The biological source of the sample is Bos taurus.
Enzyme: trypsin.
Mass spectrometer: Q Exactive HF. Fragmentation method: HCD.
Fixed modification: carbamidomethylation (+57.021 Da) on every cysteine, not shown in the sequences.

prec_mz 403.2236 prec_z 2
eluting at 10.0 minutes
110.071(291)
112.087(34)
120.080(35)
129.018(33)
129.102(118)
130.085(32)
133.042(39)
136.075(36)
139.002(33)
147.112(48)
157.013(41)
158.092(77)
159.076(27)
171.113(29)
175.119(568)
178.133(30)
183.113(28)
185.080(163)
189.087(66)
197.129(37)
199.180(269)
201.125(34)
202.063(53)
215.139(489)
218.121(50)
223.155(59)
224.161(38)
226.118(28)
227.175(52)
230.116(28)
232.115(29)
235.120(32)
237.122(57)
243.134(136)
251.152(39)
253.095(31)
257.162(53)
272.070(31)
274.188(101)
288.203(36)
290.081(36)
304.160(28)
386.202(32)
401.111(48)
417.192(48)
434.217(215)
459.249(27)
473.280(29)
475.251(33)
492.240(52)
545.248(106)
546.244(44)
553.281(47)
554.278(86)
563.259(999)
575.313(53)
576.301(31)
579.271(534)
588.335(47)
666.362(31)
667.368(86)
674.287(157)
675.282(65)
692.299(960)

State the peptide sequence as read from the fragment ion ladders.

Precursor neutral mass is 804.433 Da (m/z 403.2236, charge state 2+).

y ions read from the C-terminal end; the starting point is water plus a proton (19.018):
y1 175.119: +156.101 = R
y2 304.160: +129.041 = E
y4 492.240: +188.080 = a gap that may be G + M, or S + T (this step gives no order)
y5 579.271: +87.031 = S
From the final y ion to the whole peptide (MH+): 226.17 = tentatively L/I + L/I

So far the sequence reads (226.17 Da)S(188.080 Da)ER, with masses in place of the unread parts.

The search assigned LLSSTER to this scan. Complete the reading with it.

226.17 Da is LL, whose residues add up to 226.168.
188.080 Da is ST, whose residues add up to 188.080.
Its calculated mass is 804.434 Da, and the precursor gives 804.433.

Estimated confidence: 85%
Identified fragments: 175.119 is y1 | 304.160 is y2 | 492.240 is y4 | 579.271 is y5 | 227.175 is b2 | 158.092 is y1-NH3 | 199.180 is a2 | 112.087 is imm R-NH3